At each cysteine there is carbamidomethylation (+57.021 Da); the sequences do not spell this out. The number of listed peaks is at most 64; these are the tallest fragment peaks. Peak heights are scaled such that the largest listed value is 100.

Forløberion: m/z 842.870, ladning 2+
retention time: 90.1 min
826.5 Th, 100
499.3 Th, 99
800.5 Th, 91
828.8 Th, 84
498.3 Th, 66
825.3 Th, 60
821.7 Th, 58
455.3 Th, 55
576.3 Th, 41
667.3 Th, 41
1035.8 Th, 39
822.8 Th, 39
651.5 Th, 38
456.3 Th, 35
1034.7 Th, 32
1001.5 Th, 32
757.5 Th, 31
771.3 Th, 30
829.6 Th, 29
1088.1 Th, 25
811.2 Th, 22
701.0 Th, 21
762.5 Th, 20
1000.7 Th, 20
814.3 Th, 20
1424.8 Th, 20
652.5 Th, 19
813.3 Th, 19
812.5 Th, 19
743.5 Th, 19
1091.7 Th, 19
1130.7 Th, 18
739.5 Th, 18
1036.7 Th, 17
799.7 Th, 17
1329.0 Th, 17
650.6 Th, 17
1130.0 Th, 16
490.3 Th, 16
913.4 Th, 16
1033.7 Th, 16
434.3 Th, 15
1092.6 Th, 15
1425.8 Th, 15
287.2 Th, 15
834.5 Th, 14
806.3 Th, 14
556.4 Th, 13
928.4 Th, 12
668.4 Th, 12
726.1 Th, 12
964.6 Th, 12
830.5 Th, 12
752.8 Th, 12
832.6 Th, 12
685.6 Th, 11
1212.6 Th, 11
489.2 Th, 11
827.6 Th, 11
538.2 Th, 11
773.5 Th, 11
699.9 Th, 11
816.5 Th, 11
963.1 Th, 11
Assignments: y4 489.2, y5 +S 576.3, y6 +Y 739.5, y7 +S 826.5, y8 +S 913.4, y9 +S 1000.7, y13^2 771.3, b3 +(+43.01)-TYF 455.3, b4 +T 556.4, b5 +E 685.6, b12 1424.8, y11-H2O 1212.6, b4-H2O 538.2, b5-H2O 667.3, b8-H2O 928.4, b5-H2O iso1 668.4, y7 iso1 827.6, b12 iso1 1425.8
Rank 1: (+43.01)-TYFTESSSYSDINK
Match confidence: highly likely
Monoisotopic mass: 1683.7264 Da
Explained intensity: 27%
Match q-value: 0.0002
Taxon: Bacillus subtilis
Order not fixed by the main ion series: Y2-F3, D11-I12, N13-K14

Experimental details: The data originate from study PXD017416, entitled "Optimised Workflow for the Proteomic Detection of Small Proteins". This one is from Bacillus subtilis subsp. subtilis str. 168. Protease for the digest: trypsin. Acquired with CID fragmentation. Fragment tolerance: 0.5 m/z.